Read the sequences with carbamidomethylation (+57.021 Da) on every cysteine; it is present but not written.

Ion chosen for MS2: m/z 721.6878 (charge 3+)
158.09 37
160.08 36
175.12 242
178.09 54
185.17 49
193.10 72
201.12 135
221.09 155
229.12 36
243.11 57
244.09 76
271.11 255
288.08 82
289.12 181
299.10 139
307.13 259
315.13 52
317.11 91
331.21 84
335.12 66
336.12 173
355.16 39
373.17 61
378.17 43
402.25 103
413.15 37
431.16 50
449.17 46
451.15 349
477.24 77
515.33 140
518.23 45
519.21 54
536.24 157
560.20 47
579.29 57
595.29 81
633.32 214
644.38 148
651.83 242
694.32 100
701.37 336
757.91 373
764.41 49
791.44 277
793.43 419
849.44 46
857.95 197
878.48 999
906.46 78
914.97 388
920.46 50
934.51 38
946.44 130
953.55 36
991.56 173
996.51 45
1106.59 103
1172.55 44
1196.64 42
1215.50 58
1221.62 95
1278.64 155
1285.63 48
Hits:
* (ac)-EYNEALVLSRPTDTWGNR, 0.80
Precursor neutral mass: 2162.042 Da
Peak annotations: 175.12 y1, 633.32 y5, 946.44 y8, 595.29 y10++, 651.83 y11++, 701.37 y12++, 757.91 y13++, 793.43 y14++, 857.95 y15++, 914.97 y16++, 996.51 y17++, 335.12 b2, 449.17 b3, 158.09 y1-NH3, 1172.55 y10-NH3, 1285.63 y11-NH3, 849.44 y15-NH3++, 906.46 y16-NH3++, 317.11 b2-H2O, 431.16 b3-H2O, 560.20 b4-H2O, 307.13 a2, 201.12 int LS, 244.09 int NE, 315.13 int NEA

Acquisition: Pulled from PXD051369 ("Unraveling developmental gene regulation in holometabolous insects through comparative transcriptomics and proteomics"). Species sampled: Bombyx mori. Recorded for this sample: material: whole animal; time: pupa, day 3 post-pupation; stage: pupa. The peptides come from proteins digested with trypsin. Fragment spectra were generated by HCD and measured on Orbitrap Exploris 480.